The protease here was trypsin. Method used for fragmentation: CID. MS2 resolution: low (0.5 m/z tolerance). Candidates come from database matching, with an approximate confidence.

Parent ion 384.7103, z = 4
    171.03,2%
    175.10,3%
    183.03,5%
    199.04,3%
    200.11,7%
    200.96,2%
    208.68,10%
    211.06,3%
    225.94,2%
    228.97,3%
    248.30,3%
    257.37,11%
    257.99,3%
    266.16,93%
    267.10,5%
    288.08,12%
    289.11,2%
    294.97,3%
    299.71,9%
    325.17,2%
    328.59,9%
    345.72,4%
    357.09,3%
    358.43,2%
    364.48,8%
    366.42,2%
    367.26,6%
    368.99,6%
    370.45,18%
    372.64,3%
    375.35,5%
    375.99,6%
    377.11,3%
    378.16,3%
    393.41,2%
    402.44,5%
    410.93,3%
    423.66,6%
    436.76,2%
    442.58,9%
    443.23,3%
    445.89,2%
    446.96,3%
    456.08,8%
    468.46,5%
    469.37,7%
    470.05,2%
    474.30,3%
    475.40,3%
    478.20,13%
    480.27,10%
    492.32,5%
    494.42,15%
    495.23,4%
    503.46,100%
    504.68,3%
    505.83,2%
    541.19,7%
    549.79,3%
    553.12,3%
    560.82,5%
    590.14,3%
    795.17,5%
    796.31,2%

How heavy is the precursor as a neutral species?
M = (m/z − 1.00728) × 4 = 1534.812 Da.

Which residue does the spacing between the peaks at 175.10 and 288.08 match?
They sit 112.98 apart, and that matches leucine or isoleucine (L/I) (residue mass 113.08).

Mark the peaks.
mz,ion
175.10,y1 +R
288.08,y2 +L
208.68,y3^2 +K
266.16,y4^2 +D
328.59,y8^3
549.79,y9^2 +D
442.58,y11^3 +NI
480.27,y12^3 +L
211.06,b2 +PL
325.17,b3 +N
503.46,b9^2
494.42,b9-H2O^2

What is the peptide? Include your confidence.
PLNIDHLSDDKLR (confident)

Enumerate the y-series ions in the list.
y1, y2, y3, y4, y8, y9, y11 and y12.

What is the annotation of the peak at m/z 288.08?
The identity of the m/z 288.08 peak is y2: the last 2 residues (LR), charge 1+.

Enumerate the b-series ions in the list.
b2, b3 and b9.